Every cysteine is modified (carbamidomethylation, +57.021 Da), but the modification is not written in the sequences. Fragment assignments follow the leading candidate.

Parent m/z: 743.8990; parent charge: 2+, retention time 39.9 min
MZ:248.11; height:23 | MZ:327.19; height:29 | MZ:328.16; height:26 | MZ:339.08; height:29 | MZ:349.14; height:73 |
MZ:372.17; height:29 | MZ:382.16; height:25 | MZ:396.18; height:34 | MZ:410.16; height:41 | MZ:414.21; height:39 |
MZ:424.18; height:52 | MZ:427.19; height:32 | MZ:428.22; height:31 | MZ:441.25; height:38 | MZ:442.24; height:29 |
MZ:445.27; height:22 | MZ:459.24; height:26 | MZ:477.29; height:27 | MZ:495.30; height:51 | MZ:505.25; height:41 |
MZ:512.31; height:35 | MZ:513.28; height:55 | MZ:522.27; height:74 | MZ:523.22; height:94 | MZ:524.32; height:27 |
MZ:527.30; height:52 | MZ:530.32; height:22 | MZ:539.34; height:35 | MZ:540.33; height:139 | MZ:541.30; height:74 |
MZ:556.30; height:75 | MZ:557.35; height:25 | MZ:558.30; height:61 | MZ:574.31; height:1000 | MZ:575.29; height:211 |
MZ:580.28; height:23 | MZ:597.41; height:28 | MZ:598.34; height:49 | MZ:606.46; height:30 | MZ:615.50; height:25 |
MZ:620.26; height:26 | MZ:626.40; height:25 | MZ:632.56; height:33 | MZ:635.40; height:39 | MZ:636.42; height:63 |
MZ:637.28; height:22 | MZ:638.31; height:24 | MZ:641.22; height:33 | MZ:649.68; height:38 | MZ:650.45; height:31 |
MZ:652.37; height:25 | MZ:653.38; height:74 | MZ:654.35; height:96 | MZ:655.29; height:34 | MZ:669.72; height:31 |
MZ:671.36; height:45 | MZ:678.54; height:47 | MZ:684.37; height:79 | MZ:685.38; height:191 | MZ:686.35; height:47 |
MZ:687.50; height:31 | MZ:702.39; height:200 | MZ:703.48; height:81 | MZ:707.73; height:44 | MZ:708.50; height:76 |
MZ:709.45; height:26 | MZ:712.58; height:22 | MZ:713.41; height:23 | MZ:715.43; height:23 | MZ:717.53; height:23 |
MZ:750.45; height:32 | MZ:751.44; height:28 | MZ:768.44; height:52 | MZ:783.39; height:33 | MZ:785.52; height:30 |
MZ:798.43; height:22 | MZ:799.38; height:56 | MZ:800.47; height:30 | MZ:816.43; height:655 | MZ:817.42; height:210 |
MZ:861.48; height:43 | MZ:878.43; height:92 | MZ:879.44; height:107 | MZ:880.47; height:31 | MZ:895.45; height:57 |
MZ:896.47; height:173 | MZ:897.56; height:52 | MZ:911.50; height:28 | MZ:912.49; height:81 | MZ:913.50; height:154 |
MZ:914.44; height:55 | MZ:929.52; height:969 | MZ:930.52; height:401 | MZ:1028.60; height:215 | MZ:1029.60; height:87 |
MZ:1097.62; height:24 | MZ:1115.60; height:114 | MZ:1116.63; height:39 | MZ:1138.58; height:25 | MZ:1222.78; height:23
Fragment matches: 248.11 y2+ | 349.14 y3+ | 372.17 b4+ | 441.25 b5-H2O+ | 477.29 y4+ | 530.32 a6+ | 540.33 b6-H2O+ | 556.30 y5-H2O+ | 558.30 b6+ | 574.31 y5+ | 575.29 y5+ isotope | 653.38 b7-H2O+ | 654.35 b7-NH3+ | 655.29 b7-NH3+ isotope | 671.36 b7+ | 684.37 y6-H2O+ | 685.38 y6-NH3+ | 686.35 y6-NH3+ isotope | 702.39 y6+ | 703.48 y6+ isotope | 768.44 b8-NH3+ | 785.52 b8+ | 798.43 y7-H2O+ | 799.38 y7-NH3+ | 800.47 y7-NH3+ isotope | 816.43 y7+ | 817.42 y7+ isotope | 895.45 b9-H2O+ | 896.47 b9-NH3+ | 897.56 b9-NH3+ isotope | 911.50 y8-H2O+ | 912.49 y8-NH3+ | 913.50 b9+ | 914.44 b9+ isotope | 929.52 y8+ | 930.52 y8+ isotope | 1028.60 y9+ | 1029.60 y9+ isotope | 1097.62 y10-H2O+ | 1115.60 y10+ | 1116.63 y10+ isotope | 1138.58 b11+
Candidate: IGSNSVLNQPQTTK [0.50]; LGSNSVLNQPQTTK [0.50]
The sequence fits with Ile and with Leu.

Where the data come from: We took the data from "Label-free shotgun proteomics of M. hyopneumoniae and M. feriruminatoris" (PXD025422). The study covers Mesomycoplasma hyopneumoniae 232 and Mycoplasma feriruminatoris. Sample conditions: strain: 232; material: cells; medium: Hayflick medium without glucose with 0.5% sodium pyruvate; time: 48 h growth. The protein sample was treated with trypsin for digestion. Spectra were acquired by CID fragmentation; the instrument was LTQ Orbitrap Velos. Low-resolution MS/MS; allow 0.5 m/z on fragment masses.